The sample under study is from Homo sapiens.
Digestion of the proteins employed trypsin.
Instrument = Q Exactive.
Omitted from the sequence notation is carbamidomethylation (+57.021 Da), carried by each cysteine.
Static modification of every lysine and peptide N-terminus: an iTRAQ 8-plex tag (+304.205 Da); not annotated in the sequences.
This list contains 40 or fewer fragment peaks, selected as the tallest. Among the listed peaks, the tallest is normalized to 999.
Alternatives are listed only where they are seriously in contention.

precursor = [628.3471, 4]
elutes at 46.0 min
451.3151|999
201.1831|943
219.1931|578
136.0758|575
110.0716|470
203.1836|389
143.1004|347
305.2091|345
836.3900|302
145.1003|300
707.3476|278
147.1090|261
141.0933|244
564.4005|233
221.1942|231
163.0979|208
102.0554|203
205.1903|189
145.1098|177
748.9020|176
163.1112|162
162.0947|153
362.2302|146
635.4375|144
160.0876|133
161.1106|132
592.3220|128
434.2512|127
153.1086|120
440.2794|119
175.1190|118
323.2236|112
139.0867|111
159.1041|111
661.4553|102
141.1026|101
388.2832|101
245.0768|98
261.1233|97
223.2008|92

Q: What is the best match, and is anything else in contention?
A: GTEDELDKYSEALK (99%)

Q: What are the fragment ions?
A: 102.0554 imm. E; 136.0758 imm. Y; 305.2091 whole tag; 362.2302 b1; 451.3151 y1; 564.4005 y2; 592.3220 b3; 635.4375 y3; 707.3476 b4; 748.9020 b8 2+; 836.3900 b5

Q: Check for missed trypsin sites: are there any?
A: The sequence shows 1: after K8.

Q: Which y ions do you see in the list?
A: y1, y2 and y3.

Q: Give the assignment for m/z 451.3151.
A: The ion y1 gives the peak at m/z 451.3151; it corresponds to the last residue (K), charge 1+.